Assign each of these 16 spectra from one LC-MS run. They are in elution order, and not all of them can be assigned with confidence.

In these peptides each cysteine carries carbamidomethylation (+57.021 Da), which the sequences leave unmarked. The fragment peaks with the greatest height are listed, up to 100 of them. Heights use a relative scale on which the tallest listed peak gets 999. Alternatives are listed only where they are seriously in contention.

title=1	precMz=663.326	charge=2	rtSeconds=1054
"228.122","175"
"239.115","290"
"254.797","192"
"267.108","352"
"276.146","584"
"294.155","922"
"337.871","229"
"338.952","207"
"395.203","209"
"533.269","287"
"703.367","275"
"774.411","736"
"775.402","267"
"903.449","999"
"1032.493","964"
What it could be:
1. GVHEEAGLAETGR [fairly confident, 90%]
Mods: none | Monoisotopic mass: 1324.6371 Da | Matched intensity: 81% | Cleavages seen: 5 of 12 | Source protein: ATP synthase subunit alpha (ATP1, A0A9P8NLK0) | Organism: Aspergillus fumigatus | Neutral mass: 1324.637 Da
What each peak is: int. HE-CO 239.115, int. HE 267.108, b3-H2O 276.146, b3 294.155, y5 533.269, y7 703.367, y8 774.411, y9 903.449, y10 1032.493

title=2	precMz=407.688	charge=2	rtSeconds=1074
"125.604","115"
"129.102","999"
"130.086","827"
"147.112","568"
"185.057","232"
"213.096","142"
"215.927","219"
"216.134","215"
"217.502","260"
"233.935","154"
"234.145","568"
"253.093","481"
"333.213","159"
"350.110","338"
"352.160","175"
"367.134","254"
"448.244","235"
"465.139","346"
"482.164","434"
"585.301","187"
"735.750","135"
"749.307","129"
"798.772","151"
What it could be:
1. DNHDVSK [confident, 99%]
Mods: none | Monoisotopic mass: 813.3617 Da | Matched intensity: 79% | Cleavages seen: 5 of 6 | Source protein: Adhesin (KXV57_007018, A0A9P8SSI9) | Organism: Aspergillus fumigatus | Neutral mass: 813.361 Da
What each peak is: y1-H2O 129.102, y1-NH3 130.086, y1 147.112, y2-H2O 216.134, y2 234.145, int. HD 253.093, y3 333.213, b3-NH3 350.110, int. HDV 352.160, b3 367.134, y4 448.244, b4-NH3 465.139, b4 482.164, y5 585.301

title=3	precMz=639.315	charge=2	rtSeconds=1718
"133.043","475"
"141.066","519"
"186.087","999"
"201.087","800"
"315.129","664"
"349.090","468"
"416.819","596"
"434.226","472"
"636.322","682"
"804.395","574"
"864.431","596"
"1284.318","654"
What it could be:
1. GGAEVIDTTTEGK [fairly confident, 90%]
Mods: none | Monoisotopic mass: 1276.6147 Da | Matched intensity: 56% | Cleavages seen: 5 of 12 | Source protein: methionine--tRNA ligase (KXV57_005887, A0A229Y1U4) | Organism: Aspergillus fumigatus | Neutral mass: 1276.615 Da
What each peak is: b3 186.087, int. AE 201.087, b4 315.129, y4 434.226, y6 636.322, y8 864.431

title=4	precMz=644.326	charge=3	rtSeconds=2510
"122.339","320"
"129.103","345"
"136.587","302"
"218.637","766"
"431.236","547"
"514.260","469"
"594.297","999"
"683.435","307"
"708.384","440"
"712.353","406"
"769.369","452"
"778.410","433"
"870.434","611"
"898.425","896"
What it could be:
1. REEVPTGEPSAALYGAQR [fairly confident, 90%]
Mods: none | Monoisotopic mass: 1929.9545 Da | Matched intensity: 58% | Cleavages seen: 7 of 17 | Source protein: Eisosome protein 1 (KXV57_008068, A0A9P8NQ86) | Organism: Aspergillus fumigatus | Neutral mass: 1929.956 Da
What each peak is: y4 431.236, b4 514.260, y5 594.297, b6 712.353, b7 769.369, y7 778.410, b8 898.425

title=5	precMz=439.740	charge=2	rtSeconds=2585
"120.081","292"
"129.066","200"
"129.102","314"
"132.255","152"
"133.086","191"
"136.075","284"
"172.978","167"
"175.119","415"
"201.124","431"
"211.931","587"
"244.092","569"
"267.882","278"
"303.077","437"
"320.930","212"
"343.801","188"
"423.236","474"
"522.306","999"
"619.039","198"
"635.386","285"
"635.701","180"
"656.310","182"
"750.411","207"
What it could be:
1. AGDIVTFR [confident, 99%]
Mods: none | Monoisotopic mass: 877.4658 Da | Matched intensity: 53% | Cleavages seen: 5 of 7 | Source protein: SH3 domain-containing protein (KXV57_007035, A0A9P8ST15) | Organism: Aspergillus fumigatus | Neutral mass: 877.465 Da
What each peak is: imm F 120.081, b2 129.066, y1 175.119, int. VT 201.124, b3 244.092, y3 423.236, y4 522.306, y5 635.386, y6 750.411

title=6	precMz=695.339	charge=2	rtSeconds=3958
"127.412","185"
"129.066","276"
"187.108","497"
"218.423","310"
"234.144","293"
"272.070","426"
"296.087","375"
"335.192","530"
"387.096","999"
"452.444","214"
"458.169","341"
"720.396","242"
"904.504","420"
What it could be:
1. (pyro)-QCDVALNSAITSK [confident, 99%]
Mods: cyclisation to pyroglutamate on the N-terminus | Monoisotopic mass: 1388.6606 Da | Matched intensity: 57% | Cleavages seen: 6 of 12 | Source protein: Uncharacterized protein (KXV57_006215, A0A229W892) | Organism: Aspergillus fumigatus | Neutral mass: 1388.663 Da
What each peak is: y2 234.144, b2 272.070, y3 335.192, b3 387.096, y7 720.396, y9 904.504

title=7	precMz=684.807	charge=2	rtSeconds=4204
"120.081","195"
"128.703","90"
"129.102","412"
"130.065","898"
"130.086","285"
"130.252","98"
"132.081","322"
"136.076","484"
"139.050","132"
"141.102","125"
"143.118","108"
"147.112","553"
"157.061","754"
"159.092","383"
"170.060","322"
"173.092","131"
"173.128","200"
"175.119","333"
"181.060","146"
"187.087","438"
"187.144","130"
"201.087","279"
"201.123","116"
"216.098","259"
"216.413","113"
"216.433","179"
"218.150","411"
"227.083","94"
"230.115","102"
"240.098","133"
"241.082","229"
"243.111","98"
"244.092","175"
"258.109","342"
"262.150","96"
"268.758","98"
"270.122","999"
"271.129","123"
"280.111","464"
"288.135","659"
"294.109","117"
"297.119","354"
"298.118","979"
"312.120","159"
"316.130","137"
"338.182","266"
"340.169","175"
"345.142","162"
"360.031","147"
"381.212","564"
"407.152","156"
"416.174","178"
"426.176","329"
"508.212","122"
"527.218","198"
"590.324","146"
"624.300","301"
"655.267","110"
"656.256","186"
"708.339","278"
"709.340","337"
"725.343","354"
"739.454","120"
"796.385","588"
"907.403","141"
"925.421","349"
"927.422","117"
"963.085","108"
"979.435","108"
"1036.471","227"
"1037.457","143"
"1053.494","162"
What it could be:
1. EWQEATNEYAK [confident, 99%]
Mods: none | Monoisotopic mass: 1367.5994 Da | Matched intensity: 39% | Cleavages seen: 8 of 10 | Source protein: Cytochrome c oxidase polypeptide V (COX5, A0A229Y462) | Organism: Aspergillus fumigatus | Neutral mass: 1367.599 Da
What each peak is: y1-H2O 129.102, y1-NH3 130.086, imm Y 136.076, y1 147.112, imm W 159.092, y2-NH3 201.123, y2 218.150, a2 288.135, b2-H2O 298.118, b2 316.130, int. TNE 345.142, y3 381.212, b3-H2O 426.176, y5 624.300, y6 725.343, y7 796.385, y8-H2O 907.403, y8 925.421, y9-NH3 1036.471, y9 1053.494

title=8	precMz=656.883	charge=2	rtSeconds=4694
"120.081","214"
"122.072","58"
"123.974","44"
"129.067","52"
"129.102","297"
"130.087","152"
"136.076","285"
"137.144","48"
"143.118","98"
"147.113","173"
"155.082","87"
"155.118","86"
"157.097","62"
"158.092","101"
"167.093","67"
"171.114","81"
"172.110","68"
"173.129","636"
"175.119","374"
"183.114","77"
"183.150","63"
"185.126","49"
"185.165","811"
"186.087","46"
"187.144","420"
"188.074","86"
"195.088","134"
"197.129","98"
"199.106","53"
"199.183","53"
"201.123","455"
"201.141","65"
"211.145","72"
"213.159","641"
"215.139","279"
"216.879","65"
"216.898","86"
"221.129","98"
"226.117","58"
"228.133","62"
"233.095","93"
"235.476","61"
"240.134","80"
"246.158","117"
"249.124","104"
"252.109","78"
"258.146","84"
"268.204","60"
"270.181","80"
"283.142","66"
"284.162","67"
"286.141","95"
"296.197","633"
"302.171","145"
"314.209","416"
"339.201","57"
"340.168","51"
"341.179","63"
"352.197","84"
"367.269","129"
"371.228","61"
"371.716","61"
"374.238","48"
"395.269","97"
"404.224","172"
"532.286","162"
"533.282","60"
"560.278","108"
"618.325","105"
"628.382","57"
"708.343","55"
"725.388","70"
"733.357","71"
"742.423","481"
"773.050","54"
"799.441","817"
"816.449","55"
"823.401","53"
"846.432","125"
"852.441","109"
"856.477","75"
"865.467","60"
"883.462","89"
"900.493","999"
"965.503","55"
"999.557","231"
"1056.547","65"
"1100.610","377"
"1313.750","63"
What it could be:
1. VLTVTGPLQGTAR [confident, 99%]
Mods: none | Monoisotopic mass: 1311.7510 Da | Matched intensity: 66% | Cleavages seen: 9 of 12 | Source protein: K Homology domain-containing protein (KXV57_003300, A0A229XX34) | Organism: Aspergillus fumigatus | Neutral mass: 1311.751 Da
What each peak is: int. GP 155.082, y1-NH3 158.092, int. TV-CO 173.129, y1 175.119, int. TV-H2O 183.114, int. PL-CO 183.150, a2 185.165, int. QG 186.087, int. LT-CO 187.144, int. LT-H2O 197.129, int. TV 201.123, int. PL 211.145, b2 213.159, int. LT 215.139, int. VTG-H2O 240.134, y2 246.158, int. VTG 258.146, int. TVT-H2O 284.162, b3-H2O 296.197, int. TVT 302.171, b3 314.209, int. PLQ 339.201, y7^2 371.716, b4-H2O 395.269, y4 404.224, y5 532.286, y7-NH3 725.388, y7 742.423, y8 799.441, y9-NH3 883.462, y9 900.493, y10 999.557, y11 1100.610

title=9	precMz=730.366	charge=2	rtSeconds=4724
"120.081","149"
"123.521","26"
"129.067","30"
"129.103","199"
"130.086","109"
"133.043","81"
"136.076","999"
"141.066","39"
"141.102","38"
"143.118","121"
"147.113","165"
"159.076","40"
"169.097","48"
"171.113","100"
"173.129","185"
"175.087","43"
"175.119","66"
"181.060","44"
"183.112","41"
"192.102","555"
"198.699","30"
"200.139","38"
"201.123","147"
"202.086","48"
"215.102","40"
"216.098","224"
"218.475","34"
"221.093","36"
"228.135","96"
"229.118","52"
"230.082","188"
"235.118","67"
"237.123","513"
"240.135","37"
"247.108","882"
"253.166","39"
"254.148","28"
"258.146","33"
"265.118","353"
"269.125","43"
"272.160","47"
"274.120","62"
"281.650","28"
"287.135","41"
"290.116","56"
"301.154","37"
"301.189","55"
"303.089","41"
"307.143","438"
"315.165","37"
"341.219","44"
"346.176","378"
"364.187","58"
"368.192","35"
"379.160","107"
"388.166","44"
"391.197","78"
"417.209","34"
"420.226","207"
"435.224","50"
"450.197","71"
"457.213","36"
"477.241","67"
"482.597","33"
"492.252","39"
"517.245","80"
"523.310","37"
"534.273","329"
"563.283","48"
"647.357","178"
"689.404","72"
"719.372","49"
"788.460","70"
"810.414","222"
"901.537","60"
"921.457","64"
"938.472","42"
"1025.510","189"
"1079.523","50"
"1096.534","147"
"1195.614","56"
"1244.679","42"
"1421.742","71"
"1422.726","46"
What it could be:
1. YTVASQYLNLCK [confident, 99%]
Mods: only the fixed ones | Monoisotopic mass: 1458.7177 Da | Matched intensity: 76% | Cleavages seen: 10 of 11 | Source protein: Nephrocystin 3-like N-terminal domain-containing protein (KXV57_000471, A0A9P8N8D5) | Organism: Aspergillus fumigatus | Neutral mass: 1458.717 Da
What each peak is: y1-H2O 129.103, y1-NH3 130.086, imm C(cam) 133.043, imm Y 136.076, int. AS-H2O 141.066, int. VA-CO 143.118, y1 147.113, int. AS 159.076, int. VA 171.113, int. TV-CO 173.129, int. TV-H2O 183.112, int. LN-CO 200.139, int. TV 201.123, int. SQ 216.098, int. LN 228.135, a2 237.123, int. VAS-H2O 240.135, b2-H2O 247.108, int. TVA-H2O 254.148, int. VAS 258.146, b2 265.118, int. ASQ-H2O 269.125, int. TVA 272.160, int. LC 274.120, int. ASQ 287.135, y2-NH3 290.116, y2 307.143, int. LNL 341.219, b3-H2O 346.176, b3 364.187, int. SQY 379.160, int. NLC 388.166, int. YLN 391.197, b4-H2O 417.209, y3 420.226, b4 435.224, int. ASQY 450.197, y4-NH3 517.245, y4 534.273, y5 647.357, y6 810.414, y7-NH3 921.457, y7 938.472, y8 1025.510, y9-NH3 1079.523, y9 1096.534, y10 1195.614

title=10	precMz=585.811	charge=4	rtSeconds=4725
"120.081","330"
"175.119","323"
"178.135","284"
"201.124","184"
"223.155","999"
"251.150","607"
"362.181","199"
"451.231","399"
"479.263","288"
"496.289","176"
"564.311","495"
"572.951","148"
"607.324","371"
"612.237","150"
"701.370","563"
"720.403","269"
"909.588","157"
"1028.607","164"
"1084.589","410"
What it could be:
1. HIEVQLLGDNHGNVIHLFER [fairly confident, 90%]
Mods: none | Monoisotopic mass: 2339.2135 Da | Matched intensity: 81% | Cleavages seen: 9 of 19 | Source protein: Pyruvate carboxylase (KXV57_001557, A0A8H4IDC9) | Organism: Aspergillus fumigatus | Neutral mass: 2339.215 Da
What each peak is: imm F 120.081, y1 175.119, a2 223.155, b2 251.150, b3-H2O 362.181, y3 451.231, b4 479.263, y4 564.311, b5 607.324, y5 701.370, b6 720.403, y9 1084.589

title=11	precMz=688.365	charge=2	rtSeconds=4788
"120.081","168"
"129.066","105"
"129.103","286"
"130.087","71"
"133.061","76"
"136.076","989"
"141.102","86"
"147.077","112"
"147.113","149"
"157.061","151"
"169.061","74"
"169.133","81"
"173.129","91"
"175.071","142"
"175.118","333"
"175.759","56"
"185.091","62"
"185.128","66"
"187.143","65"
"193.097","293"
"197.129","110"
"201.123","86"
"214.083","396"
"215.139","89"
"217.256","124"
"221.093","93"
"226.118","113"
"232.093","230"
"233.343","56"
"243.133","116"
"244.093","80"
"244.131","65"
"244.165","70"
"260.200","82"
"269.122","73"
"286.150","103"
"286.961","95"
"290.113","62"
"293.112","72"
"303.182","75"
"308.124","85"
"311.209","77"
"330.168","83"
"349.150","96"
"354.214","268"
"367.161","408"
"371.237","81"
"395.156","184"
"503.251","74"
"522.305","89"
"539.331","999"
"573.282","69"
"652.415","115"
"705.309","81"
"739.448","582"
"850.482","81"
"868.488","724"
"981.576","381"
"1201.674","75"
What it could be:
1. SSGYIESLPAPVR [confident, 99%]
Mods: none | Monoisotopic mass: 1374.7143 Da | Matched intensity: 73% | Cleavages seen: 9 of 12 | Source protein: Nucleosome assembly protein Nap1 (KXV57_009632, A0A229WEU2) | Organism: Aspergillus fumigatus | Neutral mass: 1374.715 Da
What each peak is: imm Y 136.076, a2 147.077, b2-H2O 157.061, int. PV-CO 169.133, int. SL-CO 173.129, b2 175.071, y1 175.118, int. GY-CO 193.097, int. PV 197.129, int. SL 201.123, b3-H2O 214.083, int. IE-CO 215.139, int. GY 221.093, b3 232.093, int. IE 243.133, int. SGY-H2O 290.113, int. SGY 308.124, int. IES 330.168, y3-NH3 354.214, a4 367.161, y3 371.237, b4 395.156, y5-NH3 522.305, y5 539.331, y6 652.415, y7 739.448, y8-H2O 850.482, y8 868.488, y9 981.576

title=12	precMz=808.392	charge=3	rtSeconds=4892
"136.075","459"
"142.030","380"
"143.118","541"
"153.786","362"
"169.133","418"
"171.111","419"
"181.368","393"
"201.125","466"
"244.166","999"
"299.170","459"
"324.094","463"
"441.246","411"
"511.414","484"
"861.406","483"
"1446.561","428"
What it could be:
1. AVQAAEGVVEATICYSGDMLNPK [tentative, 60%]
2. other [tentative, 40%]
Neutral mass: 2422.154 Da
What each peak is: imm Y 136.075, a2 143.118, b2 171.111, y2 244.166, b3 299.170, b5 441.246, y8 861.406

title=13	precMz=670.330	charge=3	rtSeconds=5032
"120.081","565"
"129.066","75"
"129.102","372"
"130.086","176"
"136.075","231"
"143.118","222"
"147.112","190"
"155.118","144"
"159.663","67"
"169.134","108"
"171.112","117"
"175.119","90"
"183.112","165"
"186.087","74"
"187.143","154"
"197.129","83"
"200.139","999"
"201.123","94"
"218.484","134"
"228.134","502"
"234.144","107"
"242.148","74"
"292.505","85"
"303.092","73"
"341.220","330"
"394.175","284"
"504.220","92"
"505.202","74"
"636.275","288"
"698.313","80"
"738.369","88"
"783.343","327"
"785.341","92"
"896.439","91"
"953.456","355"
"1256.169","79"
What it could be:
1. NLIGGGSGTEGLGLFNQCSK [fairly confident, 90%]
Mods: only the fixed ones | Monoisotopic mass: 2007.9684 Da | Matched intensity: 71% | Cleavages seen: 8 of 19 | Source protein: Class I hydrophobin 1 (rodA, P41746) | Organism: Aspergillus fumigatus | Neutral mass: 2007.968 Da
What each peak is: imm F 120.081, y1-H2O 129.102, y1-NH3 130.086, int. IG-CO 143.118, y1 147.112, int. IG 171.112, a2 200.139, b2 228.134, y2 234.144, b3 341.220, y3 394.175, y4-H2O 504.220, y4-NH3 505.202, y5 636.275, y6 783.343, y8 953.456

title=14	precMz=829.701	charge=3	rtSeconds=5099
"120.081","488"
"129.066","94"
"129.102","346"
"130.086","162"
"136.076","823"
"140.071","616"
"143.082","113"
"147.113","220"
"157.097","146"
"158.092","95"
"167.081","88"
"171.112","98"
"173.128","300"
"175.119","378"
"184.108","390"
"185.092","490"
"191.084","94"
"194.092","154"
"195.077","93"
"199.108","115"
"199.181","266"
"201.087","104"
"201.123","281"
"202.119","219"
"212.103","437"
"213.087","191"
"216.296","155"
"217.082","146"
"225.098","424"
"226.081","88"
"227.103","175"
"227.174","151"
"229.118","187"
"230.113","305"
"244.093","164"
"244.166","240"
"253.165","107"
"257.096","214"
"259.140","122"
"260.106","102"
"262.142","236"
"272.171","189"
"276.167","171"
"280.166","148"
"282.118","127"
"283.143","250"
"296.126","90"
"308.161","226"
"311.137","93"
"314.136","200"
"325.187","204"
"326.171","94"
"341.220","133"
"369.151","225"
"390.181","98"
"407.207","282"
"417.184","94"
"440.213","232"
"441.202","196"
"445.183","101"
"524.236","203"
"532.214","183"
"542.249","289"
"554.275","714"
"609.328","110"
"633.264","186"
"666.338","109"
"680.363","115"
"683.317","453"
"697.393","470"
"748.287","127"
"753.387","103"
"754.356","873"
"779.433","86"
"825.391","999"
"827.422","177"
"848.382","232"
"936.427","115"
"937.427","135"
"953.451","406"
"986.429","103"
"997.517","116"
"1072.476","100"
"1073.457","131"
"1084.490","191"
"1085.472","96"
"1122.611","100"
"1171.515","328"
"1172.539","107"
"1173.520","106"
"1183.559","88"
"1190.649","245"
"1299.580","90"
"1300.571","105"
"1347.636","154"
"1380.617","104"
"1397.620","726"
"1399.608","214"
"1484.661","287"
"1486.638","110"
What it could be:
1. QTLDTYGSHSPESMQAAEFMTR [confident, 99%]
Mods: none | Monoisotopic mass: 2486.0842 Da | Matched intensity: 61% | Cleavages seen: 14 of 21 | Source protein: Nephrocystin 3-like N-terminal domain-containing protein (KXV57_000471, A0A9P8N8D5) | Organism: Aspergillus fumigatus | Neutral mass: 2486.081 Da
What each peak is: imm F 120.081, imm Y 136.076, int. AA 143.082, int. SP-CO 157.097, y1-NH3 158.092, int. SP-H2O 167.081, y1 175.119, int. SP 185.092, int. PE-CO 199.108, int. AE 201.087, int. LD-CO 201.123, a2 202.119, b2-H2O 212.103, b2-NH3 213.087, int. DT 217.082, int. SH 225.098, int. PE 227.103, int. LD 229.118, b2 230.113, y2-NH3 259.140, int. MQ 260.106, y2 276.167, int. GSH 282.118, int. SPE-H2O 296.126, int. SPE 314.136, b3-H2O 325.187, b3-NH3 326.171, int. GSHS 369.151, y3-NH3 390.181, y3 407.207, b4-H2O 440.213, b4-NH3 441.202, int. YGSH 445.183, b5-NH3 542.249, y4 554.275, y5 683.317, y6 754.356, y7 825.391, b8-H2O 848.382, y8-NH3 936.427, y8-NH3+i 937.427, y8 953.451, b9-NH3 986.429, b10-H2O 1072.476, b10-NH3 1073.457, y9 1084.490, y10 1171.515, y11 1300.571, y12 1397.620, y13 1484.661

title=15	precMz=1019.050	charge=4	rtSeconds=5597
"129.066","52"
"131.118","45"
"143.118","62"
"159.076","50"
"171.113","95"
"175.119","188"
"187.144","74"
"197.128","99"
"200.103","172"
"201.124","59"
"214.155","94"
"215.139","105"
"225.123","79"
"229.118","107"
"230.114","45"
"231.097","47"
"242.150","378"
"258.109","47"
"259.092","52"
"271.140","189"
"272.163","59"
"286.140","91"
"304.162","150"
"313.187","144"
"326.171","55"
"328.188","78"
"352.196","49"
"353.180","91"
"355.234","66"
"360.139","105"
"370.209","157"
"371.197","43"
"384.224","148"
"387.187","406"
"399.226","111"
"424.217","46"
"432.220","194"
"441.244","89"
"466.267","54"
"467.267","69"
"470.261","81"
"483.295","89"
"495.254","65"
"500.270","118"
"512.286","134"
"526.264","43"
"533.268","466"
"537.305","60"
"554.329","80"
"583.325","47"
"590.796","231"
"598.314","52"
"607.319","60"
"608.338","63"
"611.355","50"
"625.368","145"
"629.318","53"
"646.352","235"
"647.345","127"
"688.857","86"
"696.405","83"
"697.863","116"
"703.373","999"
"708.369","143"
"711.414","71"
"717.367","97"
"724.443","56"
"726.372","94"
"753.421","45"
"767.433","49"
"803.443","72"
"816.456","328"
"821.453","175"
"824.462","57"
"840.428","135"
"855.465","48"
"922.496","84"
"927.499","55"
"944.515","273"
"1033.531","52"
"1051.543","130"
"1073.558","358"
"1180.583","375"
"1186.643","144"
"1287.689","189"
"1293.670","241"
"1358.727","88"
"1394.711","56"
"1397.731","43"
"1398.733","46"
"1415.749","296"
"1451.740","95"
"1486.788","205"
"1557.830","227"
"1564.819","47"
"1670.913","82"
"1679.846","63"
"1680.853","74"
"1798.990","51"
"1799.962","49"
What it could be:
1. IQVEHTITEEITGIDIVAAQIQIAAGATLEQLGLTQER [confident, 99%]
Mods: none | Monoisotopic mass: 4072.1692 Da | Matched intensity: 83% | Cleavages seen: 29 of 37 | Source protein: Pyruvate carboxylase (AFUB_064810, B0Y5W4) | Organism: Aspergillus fumigatus | Neutral mass: 4072.171 Da
What each peak is: int. AG 129.066, int. GI-CO 143.118, int. TG 159.076, int. GI 171.113, y1 175.119, int. TI-CO 187.144, int. TI-H2O 197.128, int. AQ 200.103, int. VE-CO 201.124, a2 214.155, int. TI 215.139, b2-NH3 225.123, int. VE 229.118, int. TQ 230.114, int. TE 231.097, b2 242.150, int. EQ 258.109, int. EE 259.092, int. AAQ 271.140, int. GID 286.140, y2 304.162, int. AQI 313.187, int. DIV 328.188, int. HTI 352.196, int. IQI 355.234, int. TEE 360.139, int. QIQ 370.209, int. AAQI 384.224, int. TGID 387.187, int. GIDI 399.226, y3 432.220, int. AQIQ 441.244, b4 470.261, int. QIQI 483.295, y4 533.268, b10^2 590.796, b5 607.319, y5 646.352, b12-H2O^2 688.857, b12^2 697.863, y6 703.373, b6 708.369, b13-H2O^2 717.367, b13^2 726.372, b7-H2O 803.443, y7 816.456, b7 821.453, b15^2 840.428, b8 922.496, y8 944.515, b9-H2O 1033.531, b9 1051.543, y9 1073.558, b10 1180.583, y10 1186.643, y11 1287.689, b11 1293.670, y12 1358.727, b12 1394.711, y13-H2O 1397.731, y13-NH3 1398.733, y13 1415.749, b13 1451.740, y14 1486.788, y15 1557.830, b14 1564.819, y16 1670.913, b15 1679.846, b15+i 1680.853

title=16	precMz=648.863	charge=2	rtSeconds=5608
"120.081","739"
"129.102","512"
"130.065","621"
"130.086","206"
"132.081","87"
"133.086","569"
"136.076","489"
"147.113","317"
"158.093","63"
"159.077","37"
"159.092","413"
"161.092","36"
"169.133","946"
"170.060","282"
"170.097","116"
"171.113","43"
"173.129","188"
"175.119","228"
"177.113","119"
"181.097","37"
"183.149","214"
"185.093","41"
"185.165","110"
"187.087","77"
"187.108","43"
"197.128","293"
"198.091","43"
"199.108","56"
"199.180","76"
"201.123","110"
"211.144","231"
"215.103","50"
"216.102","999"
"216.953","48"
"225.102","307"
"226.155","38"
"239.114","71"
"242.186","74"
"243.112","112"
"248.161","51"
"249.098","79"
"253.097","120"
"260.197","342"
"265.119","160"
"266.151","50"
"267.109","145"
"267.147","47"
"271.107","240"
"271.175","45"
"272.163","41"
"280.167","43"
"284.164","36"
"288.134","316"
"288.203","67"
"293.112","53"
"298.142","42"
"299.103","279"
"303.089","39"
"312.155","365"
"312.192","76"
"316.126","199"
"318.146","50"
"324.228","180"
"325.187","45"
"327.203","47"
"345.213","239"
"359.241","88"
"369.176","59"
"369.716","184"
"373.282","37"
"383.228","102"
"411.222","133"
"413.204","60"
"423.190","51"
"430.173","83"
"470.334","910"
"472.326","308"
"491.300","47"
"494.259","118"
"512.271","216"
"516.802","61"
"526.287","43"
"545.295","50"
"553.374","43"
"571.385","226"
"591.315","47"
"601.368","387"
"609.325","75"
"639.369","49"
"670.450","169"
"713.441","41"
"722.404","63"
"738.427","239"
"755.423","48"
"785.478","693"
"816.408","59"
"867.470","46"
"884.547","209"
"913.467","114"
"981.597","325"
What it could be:
1. WEPVDVTPILK [confident, 99%]
Mods: none | Monoisotopic mass: 1295.7125 Da | Matched intensity: 34% | Cleavages seen: 9 of 10 | Source protein: Isocitrate dehydrogenase [NAD] subunit 2, mitochondrial (IDH2, Q6MYK6) | Organism: Aspergillus fumigatus | Neutral mass: 1295.711 Da
What each peak is: y1-H2O 129.102, y1-NH3 130.086, y1 147.113, imm W 159.092, y2-H2O 242.186, y2 260.197, a2 288.134, int. PVD 312.155, int. TPI 312.192, b2 316.126, int. PIL 324.228, y3 373.282, int. PVDV 411.222, int. DVTP 413.204, y4 470.334, y9^2 491.300, int. PVDVT 512.271, y5-H2O 553.374, y5 571.385, int. PVDVTP 609.325, y6 670.450, y7 785.478, y8 884.547, y9 981.597

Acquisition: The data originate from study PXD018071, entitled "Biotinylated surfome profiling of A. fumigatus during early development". Taxon: Aspergillus fumigatus CEA10. Recorded for this sample: strain: CEA10; extract: SDS buffer extract. The sample was digested using trypsin. Instrument of acquisition: Q Exactive HF.